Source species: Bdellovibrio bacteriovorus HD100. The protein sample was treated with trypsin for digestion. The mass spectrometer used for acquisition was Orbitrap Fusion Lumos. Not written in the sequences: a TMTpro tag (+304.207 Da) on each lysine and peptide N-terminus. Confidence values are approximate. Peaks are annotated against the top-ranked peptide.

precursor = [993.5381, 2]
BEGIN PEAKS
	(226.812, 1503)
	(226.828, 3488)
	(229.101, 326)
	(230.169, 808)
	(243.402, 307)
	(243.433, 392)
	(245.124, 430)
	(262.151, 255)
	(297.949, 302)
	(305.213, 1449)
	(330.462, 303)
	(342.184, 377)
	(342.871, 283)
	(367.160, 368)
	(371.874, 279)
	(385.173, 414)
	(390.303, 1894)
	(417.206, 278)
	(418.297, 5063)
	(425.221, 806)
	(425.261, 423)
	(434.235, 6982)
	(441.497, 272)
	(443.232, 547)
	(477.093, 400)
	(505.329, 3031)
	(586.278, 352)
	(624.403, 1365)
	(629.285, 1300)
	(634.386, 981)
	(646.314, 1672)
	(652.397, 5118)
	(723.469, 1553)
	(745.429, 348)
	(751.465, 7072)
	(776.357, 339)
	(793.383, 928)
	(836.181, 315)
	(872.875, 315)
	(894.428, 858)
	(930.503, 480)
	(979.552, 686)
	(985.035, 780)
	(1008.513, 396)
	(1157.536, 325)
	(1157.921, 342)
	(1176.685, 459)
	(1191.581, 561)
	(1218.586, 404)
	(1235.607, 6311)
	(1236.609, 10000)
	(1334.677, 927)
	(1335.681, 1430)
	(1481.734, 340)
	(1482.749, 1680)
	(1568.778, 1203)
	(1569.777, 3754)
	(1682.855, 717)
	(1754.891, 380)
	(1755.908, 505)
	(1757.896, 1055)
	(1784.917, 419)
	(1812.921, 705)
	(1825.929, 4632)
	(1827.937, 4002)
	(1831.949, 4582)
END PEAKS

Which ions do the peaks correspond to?
y2 +SR (262.15); y4 +AT (434.24); y6 +PD (646.31); y7 +F (793.38); y8 +T (894.43); y11 +PMI (1235.61); y12 +V (1334.68); y13 +F (1481.73); y14 +S (1568.78); b1 +L (418.30); b2 +S (505.33); b3 +F (652.40); b4 +V (751.47); b6 +PM (979.55); y2-NH3 (245.12); y4-NH3 (417.21); y6-NH3 (629.29); y7-NH3 (776.36); y11-NH3 (1218.59); b3-H2O (634.39); a1 (390.30); a3 (624.40); a4 (723.47); PM internal (229.10); PMI internal (342.18); PDAT internal (385.17); PMIT internal (443.23); tag ion (305.21); y12 13C (1335.68)

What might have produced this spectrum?
LSFVPMITFPDATSR - 99%

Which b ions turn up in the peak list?
b1, b2, b3, b4 and b6.

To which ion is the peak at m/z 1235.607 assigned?
m/z 1235.607 is y11: the last 11 residues (PMITFPDATSR), charge 1+.